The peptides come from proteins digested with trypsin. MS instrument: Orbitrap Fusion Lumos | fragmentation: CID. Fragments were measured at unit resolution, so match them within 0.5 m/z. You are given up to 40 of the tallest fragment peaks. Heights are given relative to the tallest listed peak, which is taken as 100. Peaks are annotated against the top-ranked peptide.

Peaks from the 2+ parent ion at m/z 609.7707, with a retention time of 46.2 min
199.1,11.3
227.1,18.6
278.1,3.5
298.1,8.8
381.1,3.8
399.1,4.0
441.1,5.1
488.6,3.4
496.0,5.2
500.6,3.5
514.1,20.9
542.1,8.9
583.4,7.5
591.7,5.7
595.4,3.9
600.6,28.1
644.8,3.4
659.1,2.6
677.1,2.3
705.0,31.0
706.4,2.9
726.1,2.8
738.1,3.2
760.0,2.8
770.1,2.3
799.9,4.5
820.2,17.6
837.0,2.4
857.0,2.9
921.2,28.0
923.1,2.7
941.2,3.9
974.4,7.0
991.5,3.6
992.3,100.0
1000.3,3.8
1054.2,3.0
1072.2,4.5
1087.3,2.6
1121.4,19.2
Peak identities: y2 +MK = 278.1, y3 +Y = 441.1, y4 +T = 542.1, y5 +Y = 705.0, y6 +D = 820.2, y7 +T = 921.2, y8 +A = 992.3, y9 +E = 1121.4, b2 +PE = 227.1, b3 +A = 298.1, b4 +T = 399.1, b5 +D = 514.1, b6 +Y = 677.1, b8 +TY = 941.2, b9 +M = 1072.2, y8-H2O = 974.4, b4-H2O = 381.1, b5-H2O = 496.0, b6-H2O = 659.1, b8-H2O = 923.1, b9-H2O = 1054.2, a2 = 199.1, precursor-H2O++ = 600.6
Top hit: PEATDYTYMK
Estimated confidence: confident
Molecular formula: C54H79N11O19S | Calculated monoisotopic mass: 1217.5274 Da | Precursor error: -0.5 ppm | Bonds covered: 9 of 9 | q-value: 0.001 | Observed mass: 1217.527 Da | Termini: one end was not made by the enzyme